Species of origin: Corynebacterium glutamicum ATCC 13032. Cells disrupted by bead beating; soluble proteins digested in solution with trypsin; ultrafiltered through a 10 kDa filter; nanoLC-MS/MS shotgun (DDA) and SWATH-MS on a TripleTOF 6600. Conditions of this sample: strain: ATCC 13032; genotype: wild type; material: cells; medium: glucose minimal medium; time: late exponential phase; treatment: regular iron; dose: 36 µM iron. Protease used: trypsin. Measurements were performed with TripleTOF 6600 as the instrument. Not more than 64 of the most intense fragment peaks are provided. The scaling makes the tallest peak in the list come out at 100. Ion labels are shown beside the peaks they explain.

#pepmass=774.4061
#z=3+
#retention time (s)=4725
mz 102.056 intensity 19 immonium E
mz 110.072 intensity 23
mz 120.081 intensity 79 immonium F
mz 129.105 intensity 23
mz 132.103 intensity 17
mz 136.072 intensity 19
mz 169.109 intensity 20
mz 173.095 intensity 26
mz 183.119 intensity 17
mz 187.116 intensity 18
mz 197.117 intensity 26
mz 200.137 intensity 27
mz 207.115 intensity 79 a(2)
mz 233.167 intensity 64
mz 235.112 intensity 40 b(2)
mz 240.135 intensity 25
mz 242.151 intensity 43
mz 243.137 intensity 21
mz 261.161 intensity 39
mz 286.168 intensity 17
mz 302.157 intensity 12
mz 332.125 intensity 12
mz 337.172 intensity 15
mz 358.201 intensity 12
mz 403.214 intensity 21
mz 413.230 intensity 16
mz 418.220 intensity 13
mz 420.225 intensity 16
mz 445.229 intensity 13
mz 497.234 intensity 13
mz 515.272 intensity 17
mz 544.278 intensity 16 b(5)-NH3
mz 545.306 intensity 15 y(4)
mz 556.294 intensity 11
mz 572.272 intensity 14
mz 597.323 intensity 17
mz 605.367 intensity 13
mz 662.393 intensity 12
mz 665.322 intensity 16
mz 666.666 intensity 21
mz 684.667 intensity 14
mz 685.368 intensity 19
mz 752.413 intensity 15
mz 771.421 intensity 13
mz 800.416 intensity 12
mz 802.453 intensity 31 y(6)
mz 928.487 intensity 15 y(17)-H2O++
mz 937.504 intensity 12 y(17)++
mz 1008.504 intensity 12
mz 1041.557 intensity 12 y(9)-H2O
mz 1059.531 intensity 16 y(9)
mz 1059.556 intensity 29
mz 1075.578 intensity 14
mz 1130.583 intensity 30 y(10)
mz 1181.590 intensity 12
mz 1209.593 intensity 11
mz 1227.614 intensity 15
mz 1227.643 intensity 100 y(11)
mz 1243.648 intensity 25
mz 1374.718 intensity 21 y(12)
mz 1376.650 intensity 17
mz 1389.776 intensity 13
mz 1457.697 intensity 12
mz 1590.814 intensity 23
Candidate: SFVNITALTFPAGAEKEIEQR
Reliability: 0.90
Error: -4.2 ppm | Share of listed intensity explained: 34% | Bonds covered: 8 of 20 | Protein: Uncharacterized enzyme involved in biosynthesis of extracellular polysaccharides (Cgl2677, Q8NMA1) | Order not shown by the fragments: S1-F2, V3-N4, I5-T9, G13-E15, K16-E17, I18-R21